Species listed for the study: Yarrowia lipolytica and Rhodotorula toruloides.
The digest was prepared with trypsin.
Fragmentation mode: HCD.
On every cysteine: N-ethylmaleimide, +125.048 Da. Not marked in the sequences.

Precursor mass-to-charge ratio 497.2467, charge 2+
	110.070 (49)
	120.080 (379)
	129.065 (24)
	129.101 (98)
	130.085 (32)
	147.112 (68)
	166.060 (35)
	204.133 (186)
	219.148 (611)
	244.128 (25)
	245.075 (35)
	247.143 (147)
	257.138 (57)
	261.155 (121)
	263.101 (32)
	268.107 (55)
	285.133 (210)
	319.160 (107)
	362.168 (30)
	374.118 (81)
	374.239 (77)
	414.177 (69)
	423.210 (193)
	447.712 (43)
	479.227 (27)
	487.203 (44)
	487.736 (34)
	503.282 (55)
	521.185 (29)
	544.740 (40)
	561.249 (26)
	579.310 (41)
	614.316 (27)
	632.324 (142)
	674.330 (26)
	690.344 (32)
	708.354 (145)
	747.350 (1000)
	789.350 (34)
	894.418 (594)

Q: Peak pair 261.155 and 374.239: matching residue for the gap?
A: The difference is 113.084, which corresponds to leucine or isoleucine (L/I), residue mass 113.084.

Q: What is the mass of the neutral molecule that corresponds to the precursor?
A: Taking the proton mass 1.00728 off the m/z and then multiplying by 2 gives 992.479 Da.

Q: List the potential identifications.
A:
1. VFDEELNK | secure, 99%

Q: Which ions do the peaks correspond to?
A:
| m/z | ion |
|---|---|
| 147.112 | y1 |
| 261.155 | y2 |
| 374.239 | y3 |
| 503.282 | y4 |
| 632.324 | y5 |
| 747.350 | y6 |
| 894.418 | y7 |
| 447.712 | y7++ |
| 247.143 | b2 |
| 362.168 | b3 |
| 129.101 | y1-H2O |
| 130.085 | y1-NH3 |
| 244.128 | y2-NH3 |
| 614.316 | y5-H2O |
| 219.148 | a2 |
| 245.075 | int. DE |
| 263.101 | int. FD |
| 374.118 | int. DEE |
| 487.203 | int. DEEL |
| 521.185 | int. FDEE |
| 120.080 | imm(F) |
Probable co-eluting peptide: FHEFIDGK/2 at m/z 496.74, with y2 204.133, b2 285.133, y3 319.160, b3 414.177, y5 579.310, b5 674.330, y6 708.354, b6 789.350